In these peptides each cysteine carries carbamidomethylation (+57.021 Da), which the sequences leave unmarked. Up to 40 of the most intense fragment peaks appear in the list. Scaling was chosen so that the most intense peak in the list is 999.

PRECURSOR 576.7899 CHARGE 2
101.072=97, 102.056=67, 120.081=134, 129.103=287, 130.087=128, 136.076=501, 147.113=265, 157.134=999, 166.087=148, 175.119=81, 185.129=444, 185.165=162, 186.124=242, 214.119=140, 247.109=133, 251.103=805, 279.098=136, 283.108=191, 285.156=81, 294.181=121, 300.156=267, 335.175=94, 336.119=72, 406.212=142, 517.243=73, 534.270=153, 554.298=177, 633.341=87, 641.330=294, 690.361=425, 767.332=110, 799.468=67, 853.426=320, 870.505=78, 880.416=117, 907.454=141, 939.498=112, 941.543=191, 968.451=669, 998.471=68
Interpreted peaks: 147.113: y1, 335.175: y3, 406.212: y4, 534.270: y5, 633.341: y6, 690.361: y7, 853.426: y8, 968.451: y9, 185.129: b2, 300.156: b3, 129.103: y1-H2O, 130.087: y1-NH3, 517.243: y5-NH3, 157.134: a2, 251.103: internal DY-CO, 279.098: internal DY, 285.156: internal GVQ, 336.119: internal DYG, 101.072: immonium Q, 136.076: immonium Y
What it could be:
  ALDYGVQAGMK [99%]
PTMs: none; Calculated monoisotopic mass: 1151.5645 Da; Matched intensity: 69%; From protein: BPI fold-containing family C protein (BPIFC, Q8NFQ6); Organism: Homo sapiens; Precursor neutral mass: 1151.565 Da

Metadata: Origin (species): Homo sapiens. Recorded for this sample: material: saliva; clinical group: healthy; fraction: 1. The protease used was trypsin. Fragmented by HCD.